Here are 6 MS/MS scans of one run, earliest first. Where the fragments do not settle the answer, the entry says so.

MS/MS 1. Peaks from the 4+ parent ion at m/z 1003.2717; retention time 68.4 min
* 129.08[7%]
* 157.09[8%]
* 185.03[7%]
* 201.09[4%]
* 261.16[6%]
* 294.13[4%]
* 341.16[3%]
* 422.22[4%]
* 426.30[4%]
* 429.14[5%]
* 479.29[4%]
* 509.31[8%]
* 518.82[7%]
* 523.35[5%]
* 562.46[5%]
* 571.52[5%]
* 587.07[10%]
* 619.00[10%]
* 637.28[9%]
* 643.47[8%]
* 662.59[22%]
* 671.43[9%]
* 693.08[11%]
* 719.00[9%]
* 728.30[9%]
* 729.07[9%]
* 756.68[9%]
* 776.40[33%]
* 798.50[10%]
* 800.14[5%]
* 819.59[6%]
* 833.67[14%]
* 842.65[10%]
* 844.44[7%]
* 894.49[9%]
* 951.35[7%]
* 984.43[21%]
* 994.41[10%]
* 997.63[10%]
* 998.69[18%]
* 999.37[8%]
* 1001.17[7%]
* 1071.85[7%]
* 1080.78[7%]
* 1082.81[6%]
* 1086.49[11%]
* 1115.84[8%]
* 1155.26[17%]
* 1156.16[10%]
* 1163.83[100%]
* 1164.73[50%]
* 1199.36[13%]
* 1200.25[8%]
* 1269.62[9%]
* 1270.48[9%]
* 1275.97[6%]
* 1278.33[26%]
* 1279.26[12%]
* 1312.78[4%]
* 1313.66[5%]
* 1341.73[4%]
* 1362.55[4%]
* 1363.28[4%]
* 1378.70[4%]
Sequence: SPPVQPHTPVTISLGTAPSLQNNQPVEFNHAINYVNK with an M+1 precursor
Match confidence: 30%
Runners-up: SPPVQPHTPVTISLGTAPSLQNN[Deamidated]QPVEFNHAINYVNK (15%); SPPVQPHTPVTISLGTAPSLQNNQPVEFN[Deamidated]HAINYVNK (15%); SPPVQPHTPVTISLGTAPSLQNNQ[Deamidated]PVEFNHAINYVNK (15%)
Labelled peaks (best match):
* 129.08[7%] <y1-18>
* 157.09[8%] <a2>
* 185.03[7%] <b2>
* 201.09[4%] <?>
* 261.16[6%] <y2>
* 294.13[4%] <?>
* 341.16[3%] <?>
* 422.22[4%] <?>
* 426.30[4%] <?>
* 429.14[5%] <?>
* 479.29[4%] <?>
* 509.31[8%] <b5>
* 518.82[7%] <?>
* 523.35[5%] <y4>
* 562.46[5%] <?>
* 571.52[5%] <b11^2>
* 587.07[10%] <?>
* 619.00[10%] <?>
* 637.28[9%] <y5>
* 643.47[8%] <?>
* 662.59[22%] <?>
* 671.43[9%] <b13^2>
* 693.08[11%] <?>
* 719.00[9%] <?>
* 728.30[9%] <b14^2>
* 729.07[9%] <?>
* 756.68[9%] <b15^2>
* 776.40[33%] <y20^3>
* 798.50[10%] <?>
* 800.14[5%] <?>
* 819.59[6%] <?>
* 833.67[14%] <y22^3 or b17-18^2>
* 842.65[10%] <b17^2>
* 844.44[7%] <b8>
* 894.49[9%] <?>
* 951.35[7%] <?>
* 984.43[21%] <?>
* 994.41[10%] <?>
* 997.63[10%] <?>
* 998.69[18%] <p-18^4>
* 999.37[8%] <?>
* 1001.17[7%] <?>
* 1071.85[7%] <y18^2>
* 1080.78[7%] <?>
* 1082.81[6%] <?>
* 1086.49[11%] <?>
* 1115.84[8%] <?>
* 1155.26[17%] <?>
* 1156.16[10%] <?>
* 1163.83[100%] <y20^2>
* 1164.73[50%] <?>
* 1199.36[13%] <y21^2>
* 1200.25[8%] <?>
* 1269.62[9%] <?>
* 1270.48[9%] <?>
* 1275.97[6%] <y35^3>
* 1278.33[26%] <y23^2>
* 1279.26[12%] <?>
* 1312.78[4%] <?>
* 1313.66[5%] <?>
* 1341.73[4%] <b13>
* 1362.55[4%] <?>
* 1363.28[4%] <?>
* 1378.70[4%] <?>

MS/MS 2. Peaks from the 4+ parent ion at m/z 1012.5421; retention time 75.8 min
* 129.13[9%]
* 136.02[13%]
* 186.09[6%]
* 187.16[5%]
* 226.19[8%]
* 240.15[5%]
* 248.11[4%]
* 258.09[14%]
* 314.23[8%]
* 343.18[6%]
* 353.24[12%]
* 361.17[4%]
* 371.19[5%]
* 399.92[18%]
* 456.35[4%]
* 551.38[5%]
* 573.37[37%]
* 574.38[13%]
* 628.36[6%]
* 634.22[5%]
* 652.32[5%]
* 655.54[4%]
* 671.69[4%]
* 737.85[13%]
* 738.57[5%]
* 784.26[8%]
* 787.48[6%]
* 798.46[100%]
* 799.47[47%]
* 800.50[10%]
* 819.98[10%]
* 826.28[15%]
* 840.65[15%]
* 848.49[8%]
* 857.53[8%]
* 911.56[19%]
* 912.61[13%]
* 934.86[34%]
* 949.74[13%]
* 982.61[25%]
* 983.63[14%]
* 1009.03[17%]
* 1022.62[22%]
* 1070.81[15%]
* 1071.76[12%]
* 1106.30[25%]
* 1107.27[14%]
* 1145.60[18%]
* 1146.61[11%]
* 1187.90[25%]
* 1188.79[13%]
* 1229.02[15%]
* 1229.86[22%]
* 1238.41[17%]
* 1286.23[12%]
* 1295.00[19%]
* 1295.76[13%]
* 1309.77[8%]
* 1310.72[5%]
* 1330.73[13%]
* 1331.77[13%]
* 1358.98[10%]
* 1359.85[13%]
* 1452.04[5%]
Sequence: GVTIPYRPKPSSSPVIFAGGQAYTIQGQYAIPQPDLTK with an M+1 precursor
Match confidence: 90%
Runners-up: none in contention
Labelled peaks:
* 129.13[9%] <a2 or y1-18>
* 136.02[13%] <Y immonium>
* 186.09[6%] <?>
* 187.16[5%] <?>
* 226.19[8%] <?>
* 240.15[5%] <b3-18>
* 248.11[4%] <y2>
* 258.09[14%] <b3>
* 314.23[8%] <?>
* 343.18[6%] <?>
* 353.24[12%] <b4-18>
* 361.17[4%] <y3>
* 371.19[5%] <b4>
* 399.92[18%] <y7^2>
* 456.35[4%] <y8^2>
* 551.38[5%] <?>
* 573.37[37%] <y5>
* 574.38[13%] <y5 13C>
* 628.36[6%] <?>
* 634.22[5%] <?>
* 652.32[5%] <?>
* 655.54[4%] <?>
* 671.69[4%] <?>
* 737.85[13%] <b22^3>
* 738.57[5%] <?>
* 784.26[8%] <b15^2>
* 787.48[6%] <b7>
* 798.46[100%] <y7>
* 799.47[47%] <y7 13C>
* 800.50[10%] <?>
* 819.98[10%] <?>
* 826.28[15%] <?>
* 840.65[15%] <b16^2>
* 848.49[8%] <?>
* 857.53[8%] <?>
* 911.56[19%] <y8>
* 912.61[13%] <y8 13C>
* 934.86[34%] <?>
* 949.74[13%] <b18^2>
* 982.61[25%] <y9>
* 983.63[14%] <y9 13C>
* 1009.03[17%] <?>
* 1022.62[22%] <b29^3>
* 1070.81[15%] <b21^2>
* 1071.76[12%] <?>
* 1106.30[25%] <b22^2>
* 1107.27[14%] <?>
* 1145.60[18%] <y10>
* 1146.61[11%] <y10 13C>
* 1187.90[25%] <b23^2>
* 1188.79[13%] <?>
* 1229.02[15%] <?>
* 1229.86[22%] <?>
* 1238.41[17%] <b24^2>
* 1286.23[12%] <?>
* 1295.00[19%] <?>
* 1295.76[13%] <?>
* 1309.77[8%] <?>
* 1310.72[5%] <?>
* 1330.73[13%] <y12>
* 1331.77[13%] <y12 13C>
* 1358.98[10%] <b26^2>
* 1359.85[13%] <?>
* 1452.04[5%] <?>

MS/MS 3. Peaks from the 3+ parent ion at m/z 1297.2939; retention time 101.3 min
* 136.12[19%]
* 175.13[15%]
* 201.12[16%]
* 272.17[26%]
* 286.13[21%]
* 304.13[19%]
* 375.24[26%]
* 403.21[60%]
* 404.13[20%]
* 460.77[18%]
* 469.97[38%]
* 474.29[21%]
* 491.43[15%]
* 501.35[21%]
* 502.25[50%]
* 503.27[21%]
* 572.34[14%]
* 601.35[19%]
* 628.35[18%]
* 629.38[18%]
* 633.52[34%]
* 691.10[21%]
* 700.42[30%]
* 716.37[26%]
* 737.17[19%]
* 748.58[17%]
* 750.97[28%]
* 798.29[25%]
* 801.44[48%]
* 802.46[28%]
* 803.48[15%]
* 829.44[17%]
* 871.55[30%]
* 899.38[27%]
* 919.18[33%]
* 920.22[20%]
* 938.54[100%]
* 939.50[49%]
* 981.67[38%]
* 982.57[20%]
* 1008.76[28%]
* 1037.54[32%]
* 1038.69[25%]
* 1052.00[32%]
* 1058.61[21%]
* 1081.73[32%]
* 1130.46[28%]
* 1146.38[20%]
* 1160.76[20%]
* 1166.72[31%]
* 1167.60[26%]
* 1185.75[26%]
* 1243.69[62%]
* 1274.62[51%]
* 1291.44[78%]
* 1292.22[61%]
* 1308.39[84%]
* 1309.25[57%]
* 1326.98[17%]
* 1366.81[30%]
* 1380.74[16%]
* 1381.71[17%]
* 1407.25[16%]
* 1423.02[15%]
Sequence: VTCVVVDISKDDPEVQFSWFVDDVEVHTAQTQPR with an M+1 precursor
Match confidence: 75%
Runners-up: VTCVVVDISKDDPEVQ[Deamidated]FSWFVDDVEVHTAQTQPR (10%)
Labelled peaks (best match):
* 136.12[19%] <?>
* 175.13[15%] <y1>
* 201.12[16%] <b2>
* 272.17[26%] <y2>
* 286.13[21%] <b3-18>
* 304.13[19%] <b3>
* 375.24[26%] <a4>
* 403.21[60%] <b4>
* 404.13[20%] <b4 13C>
* 460.77[18%] <?>
* 469.97[38%] <y8^2>
* 474.29[21%] <a5>
* 491.43[15%] <?>
* 501.35[21%] <y4>
* 502.25[50%] <b5>
* 503.27[21%] <b5 13C>
* 572.34[14%] <?>
* 601.35[19%] <b6>
* 628.35[18%] <?>
* 629.38[18%] <y5>
* 633.52[34%] <y11^2>
* 691.10[21%] <y12^2>
* 700.42[30%] <y6>
* 716.37[26%] <b7>
* 737.17[19%] <?>
* 748.58[17%] <y13^2>
* 750.97[28%] <b14^2>
* 798.29[25%] <?>
* 801.44[48%] <y7>
* 802.46[28%] <y7 13C>
* 803.48[15%] <?>
* 829.44[17%] <b8>
* 871.55[30%] <y15^2>
* 899.38[27%] <?>
* 919.18[33%] <?>
* 920.22[20%] <?>
* 938.54[100%] <y8>
* 939.50[49%] <y8 13C>
* 981.67[38%] <b18^2>
* 982.57[20%] <?>
* 1008.76[28%] <?>
* 1037.54[32%] <y9>
* 1038.69[25%] <y9 13C>
* 1052.00[32%] <?>
* 1058.61[21%] <?>
* 1081.73[32%] <y18^2>
* 1130.46[28%] <?>
* 1146.38[20%] <?>
* 1160.76[20%] <?>
* 1166.72[31%] <y10>
* 1167.60[26%] <y10 13C>
* 1185.75[26%] <?>
* 1243.69[62%] <?>
* 1274.62[51%] <b12>
* 1291.44[78%] <?>
* 1292.22[61%] <?>
* 1308.39[84%] <y22^2>
* 1309.25[57%] <?>
* 1326.98[17%] <?>
* 1366.81[30%] <?>
* 1380.74[16%] <y12>
* 1381.71[17%] <y12 13C>
* 1407.25[16%] <?>
* 1423.02[15%] <y24^2>

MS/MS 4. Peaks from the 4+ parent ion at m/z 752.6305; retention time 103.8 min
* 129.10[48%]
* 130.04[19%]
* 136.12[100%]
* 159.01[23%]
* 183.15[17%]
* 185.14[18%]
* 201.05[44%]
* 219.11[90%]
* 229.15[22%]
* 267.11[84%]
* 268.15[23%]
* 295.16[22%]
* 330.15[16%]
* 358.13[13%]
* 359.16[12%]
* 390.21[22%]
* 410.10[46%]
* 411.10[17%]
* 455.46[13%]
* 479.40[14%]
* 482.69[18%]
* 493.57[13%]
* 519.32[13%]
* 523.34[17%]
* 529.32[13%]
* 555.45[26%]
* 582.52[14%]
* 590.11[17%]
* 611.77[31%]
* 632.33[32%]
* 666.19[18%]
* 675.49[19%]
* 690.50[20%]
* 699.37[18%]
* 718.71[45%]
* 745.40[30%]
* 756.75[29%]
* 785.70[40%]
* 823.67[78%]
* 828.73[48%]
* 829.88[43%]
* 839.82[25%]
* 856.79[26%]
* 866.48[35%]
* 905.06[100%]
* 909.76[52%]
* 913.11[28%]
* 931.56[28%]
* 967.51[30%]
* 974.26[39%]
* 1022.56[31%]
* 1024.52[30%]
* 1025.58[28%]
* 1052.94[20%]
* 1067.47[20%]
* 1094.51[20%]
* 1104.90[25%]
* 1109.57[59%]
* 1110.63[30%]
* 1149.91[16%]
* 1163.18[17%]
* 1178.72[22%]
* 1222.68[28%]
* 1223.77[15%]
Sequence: YMDIEFDFKGDPLGGVISNYLLEKSR with an M+1 precursor
Match confidence: 99%
Runners-up: none in contention
Labelled peaks:
* 129.10[48%] <?>
* 130.04[19%] <?>
* 136.12[100%] <Y immonium>
* 159.01[23%] <?>
* 183.15[17%] <?>
* 185.14[18%] <?>
* 201.05[44%] <?>
* 219.11[90%] <?>
* 229.15[22%] <?>
* 267.11[84%] <a2>
* 268.15[23%] <?>
* 295.16[22%] <b2>
* 330.15[16%] <?>
* 358.13[13%] <?>
* 359.16[12%] <?>
* 390.21[22%] <y3>
* 410.10[46%] <b3>
* 411.10[17%] <b3 13C>
* 455.46[13%] <?>
* 479.40[14%] <y13^3>
* 482.69[18%] <?>
* 493.57[13%] <?>
* 519.32[13%] <y4>
* 523.34[17%] <b4>
* 529.32[13%] <?>
* 555.45[26%] <y9^2>
* 582.52[14%] <?>
* 590.11[17%] <?>
* 611.77[31%] <y10^2>
* 632.33[32%] <y5>
* 666.19[18%] <?>
* 675.49[19%] <?>
* 690.50[20%] <?>
* 699.37[18%] <?>
* 718.71[45%] <y13^2>
* 745.40[30%] <y6>
* 756.75[29%] <?>
* 785.70[40%] <?>
* 823.67[78%] <y15^2>
* 828.73[48%] <y22^3>
* 829.88[43%] <?>
* 839.82[25%] <?>
* 856.79[26%] <?>
* 866.48[35%] <y23^3>
* 905.06[100%] <y24^3>
* 909.76[52%] <y17^2>
* 913.11[28%] <?>
* 931.56[28%] <?>
* 967.51[30%] <?>
* 974.26[39%] <?>
* 1022.56[31%] <y8>
* 1024.52[30%] <?>
* 1025.58[28%] <?>
* 1052.94[20%] <?>
* 1067.47[20%] <?>
* 1094.51[20%] <?>
* 1104.90[25%] <y20^2>
* 1109.57[59%] <y9>
* 1110.63[30%] <y9 13C>
* 1149.91[16%] <?>
* 1163.18[17%] <?>
* 1178.72[22%] <?>
* 1222.68[28%] <y10>
* 1223.77[15%] <y10 13C>

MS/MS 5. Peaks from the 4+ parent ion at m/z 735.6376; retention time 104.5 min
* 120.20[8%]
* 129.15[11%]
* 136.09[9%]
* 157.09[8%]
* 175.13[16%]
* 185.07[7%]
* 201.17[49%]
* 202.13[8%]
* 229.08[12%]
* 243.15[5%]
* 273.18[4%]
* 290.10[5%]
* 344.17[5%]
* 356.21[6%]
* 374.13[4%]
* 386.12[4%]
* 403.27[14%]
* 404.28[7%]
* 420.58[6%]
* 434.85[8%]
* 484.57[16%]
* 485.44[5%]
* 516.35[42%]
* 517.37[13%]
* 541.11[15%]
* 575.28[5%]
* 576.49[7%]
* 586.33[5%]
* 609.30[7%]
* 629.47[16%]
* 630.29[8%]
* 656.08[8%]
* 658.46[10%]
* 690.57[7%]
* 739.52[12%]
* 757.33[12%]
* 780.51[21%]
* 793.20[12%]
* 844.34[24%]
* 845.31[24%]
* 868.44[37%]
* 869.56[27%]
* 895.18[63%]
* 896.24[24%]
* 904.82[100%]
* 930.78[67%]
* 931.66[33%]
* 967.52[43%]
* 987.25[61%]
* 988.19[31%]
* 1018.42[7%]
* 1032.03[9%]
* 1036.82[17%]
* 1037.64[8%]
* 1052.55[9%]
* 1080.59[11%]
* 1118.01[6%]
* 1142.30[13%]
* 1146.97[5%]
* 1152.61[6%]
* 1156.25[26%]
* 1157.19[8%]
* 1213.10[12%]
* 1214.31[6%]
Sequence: DIDGRTPLVLATQM[Oxidation]CRPT[Dehydrated]ICQLLIDR
Match confidence: 70%
Runners-up: none in contention
Labelled peaks:
* 120.20[8%] <?>
* 129.15[11%] <?>
* 136.09[9%] <?>
* 157.09[8%] <y1-18>
* 175.13[16%] <y1>
* 185.07[7%] <?>
* 201.17[49%] <a2>
* 202.13[8%] <?>
* 229.08[12%] <b2>
* 243.15[5%] <?>
* 273.18[4%] <y2-17>
* 290.10[5%] <y2>
* 344.17[5%] <b3>
* 356.21[6%] <?>
* 374.13[4%] <?>
* 386.12[4%] <?>
* 403.27[14%] <y3>
* 404.28[7%] <?>
* 420.58[6%] <?>
* 434.85[8%] <b8^2>
* 484.57[16%] <b9^2>
* 485.44[5%] <?>
* 516.35[42%] <y4>
* 517.37[13%] <y4 13C>
* 541.11[15%] <b10^2>
* 575.28[5%] <?>
* 576.49[7%] <b11^2>
* 586.33[5%] <?>
* 609.30[7%] <?>
* 629.47[16%] <y5>
* 630.29[8%] <?>
* 656.08[8%] <?>
* 658.46[10%] <b6 or y17^3>
* 690.57[7%] <?>
* 739.52[12%] <y6-18>
* 757.33[12%] <?>
* 780.51[21%] <y13^2>
* 793.20[12%] <?>
* 844.34[24%] <y14^2>
* 845.31[24%] <?>
* 868.44[37%] <b8>
* 869.56[27%] <?>
* 895.18[63%] <y15^2>
* 896.24[24%] <?>
* 904.82[100%] <y24^3>
* 930.78[67%] <y16^2>
* 931.66[33%] <?>
* 967.52[43%] <b9>
* 987.25[61%] <y17^2>
* 988.19[31%] <?>
* 1018.42[7%] <?>
* 1032.03[9%] <b19-17^2 or b19-18^2>
* 1036.82[17%] <y18^2>
* 1037.64[8%] <?>
* 1052.55[9%] <?>
* 1080.59[11%] <b10>
* 1118.01[6%] <?>
* 1142.30[13%] <?>
* 1146.97[5%] <?>
* 1152.61[6%] <?>
* 1156.25[26%] <b21^2>
* 1157.19[8%] <?>
* 1213.10[12%] <b22^2>
* 1214.31[6%] <?>

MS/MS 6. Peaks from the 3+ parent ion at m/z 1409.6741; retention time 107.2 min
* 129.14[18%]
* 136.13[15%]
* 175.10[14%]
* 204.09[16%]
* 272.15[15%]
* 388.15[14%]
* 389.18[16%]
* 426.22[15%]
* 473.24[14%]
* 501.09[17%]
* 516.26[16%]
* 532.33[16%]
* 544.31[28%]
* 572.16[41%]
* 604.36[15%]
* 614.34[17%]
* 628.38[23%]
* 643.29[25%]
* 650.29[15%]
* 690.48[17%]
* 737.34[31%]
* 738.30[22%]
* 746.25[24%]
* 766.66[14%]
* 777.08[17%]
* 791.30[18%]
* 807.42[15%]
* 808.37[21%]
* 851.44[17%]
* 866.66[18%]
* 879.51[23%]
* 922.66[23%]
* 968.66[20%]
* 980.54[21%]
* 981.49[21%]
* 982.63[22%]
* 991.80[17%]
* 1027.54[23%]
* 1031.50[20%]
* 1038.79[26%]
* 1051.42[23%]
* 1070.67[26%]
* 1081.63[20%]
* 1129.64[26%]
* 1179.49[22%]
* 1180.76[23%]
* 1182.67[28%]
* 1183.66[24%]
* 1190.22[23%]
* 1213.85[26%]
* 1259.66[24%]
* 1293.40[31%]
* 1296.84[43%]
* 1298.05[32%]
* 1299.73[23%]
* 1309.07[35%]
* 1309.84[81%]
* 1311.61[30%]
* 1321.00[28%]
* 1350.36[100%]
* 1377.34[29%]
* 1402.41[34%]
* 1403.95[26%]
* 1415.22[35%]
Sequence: YSDAWRVHAPGCKPLSTFRQNSLGCIGECGVDSAFEAPR with an M+2 precursor
Match confidence: 30%
Runners-up: none in contention
Labelled peaks:
* 129.14[18%] <?>
* 136.13[15%] <Y immonium>
* 175.10[14%] <y1>
* 204.09[16%] <?>
* 272.15[15%] <y2>
* 388.15[14%] <?>
* 389.18[16%] <y7^2>
* 426.22[15%] <?>
* 473.24[14%] <?>
* 501.09[17%] <?>
* 516.26[16%] <?>
* 532.33[16%] <?>
* 544.31[28%] <?>
* 572.16[41%] <?>
* 604.36[15%] <?>
* 614.34[17%] <?>
* 628.38[23%] <?>
* 643.29[25%] <?>
* 650.29[15%] <?>
* 690.48[17%] <y6>
* 737.34[31%] <y21^3>
* 738.30[22%] <?>
* 746.25[24%] <?>
* 766.66[14%] <?>
* 777.08[17%] <?>
* 791.30[18%] <?>
* 807.42[15%] <?>
* 808.37[21%] <?>
* 851.44[17%] <?>
* 866.66[18%] <?>
* 879.51[23%] <?>
* 922.66[23%] <?>
* 968.66[20%] <?>
* 980.54[21%] <?>
* 981.49[21%] <?>
* 982.63[22%] <b27^3>
* 991.80[17%] <?>
* 1027.54[23%] <?>
* 1031.50[20%] <y10-17>
* 1038.79[26%] <?>
* 1051.42[23%] <?>
* 1070.67[26%] <?>
* 1081.63[20%] <?>
* 1129.64[26%] <?>
* 1179.49[22%] <b33^3>
* 1180.76[23%] <?>
* 1182.67[28%] <?>
* 1183.66[24%] <?>
* 1190.22[23%] <?>
* 1213.85[26%] <?>
* 1259.66[24%] <?>
* 1293.40[31%] <?>
* 1296.84[43%] <?>
* 1298.05[32%] <?>
* 1299.73[23%] <?>
* 1309.07[35%] <?>
* 1309.84[81%] <?>
* 1311.61[30%] <?>
* 1321.00[28%] <?>
* 1350.36[100%] <?>
* 1377.34[29%] <?>
* 1402.41[34%] <?>
* 1403.95[26%] <?>
* 1415.22[35%] <?>

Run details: Sample source (organism): Mus musculus. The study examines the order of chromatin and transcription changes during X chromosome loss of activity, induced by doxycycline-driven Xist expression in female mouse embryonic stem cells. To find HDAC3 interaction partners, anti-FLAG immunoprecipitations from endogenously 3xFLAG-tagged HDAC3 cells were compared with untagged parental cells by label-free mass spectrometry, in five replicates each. Conditions of this sample: strain: TX1072 female embryonic stem cell line or derived clone; material: embryonic stem cell nuclear extract; extract: anti-FLAG immunoprecipitation, on-bead digest. enzyme=trypsin. Fragment spectra were generated by HCD and measured on Orbitrap Fusion. Fragment m/z values are accurate only to about 0.5.